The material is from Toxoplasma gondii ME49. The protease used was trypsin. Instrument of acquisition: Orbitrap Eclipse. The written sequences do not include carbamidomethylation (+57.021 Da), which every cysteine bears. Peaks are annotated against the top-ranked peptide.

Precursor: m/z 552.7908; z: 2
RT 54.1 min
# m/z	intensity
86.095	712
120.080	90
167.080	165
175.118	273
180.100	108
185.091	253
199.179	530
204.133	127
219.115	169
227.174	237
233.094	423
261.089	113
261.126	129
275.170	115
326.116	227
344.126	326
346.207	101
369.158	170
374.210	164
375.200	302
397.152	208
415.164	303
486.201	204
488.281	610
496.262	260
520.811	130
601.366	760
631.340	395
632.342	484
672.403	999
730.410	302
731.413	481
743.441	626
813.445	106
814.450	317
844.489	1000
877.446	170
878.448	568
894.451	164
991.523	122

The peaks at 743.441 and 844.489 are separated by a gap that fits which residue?
The peaks are 101.048 apart, matching threonine (T) with residue mass 101.048.

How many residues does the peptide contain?
Its length is 10 residues.

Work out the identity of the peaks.
175.118 [y1 +R] | 375.200 [y3 +AE] | 488.281 [y4 +L] | 601.366 [y5 +L] | 672.403 [y6 +A] | 743.441 [y7 +A] | 844.489 [y8 +T] | 261.089 [b2 +EM] | 344.126 [b3-H2O] | 415.164 [b4-H2O] | 486.201 [b5-H2O] | 233.094 [a2] | 199.179 [int(LL-CO)] | 227.174 [int(LL)] | 86.095 [immonium L/I]

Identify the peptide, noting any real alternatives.
EMTAALLAER
Match confidence: almost certain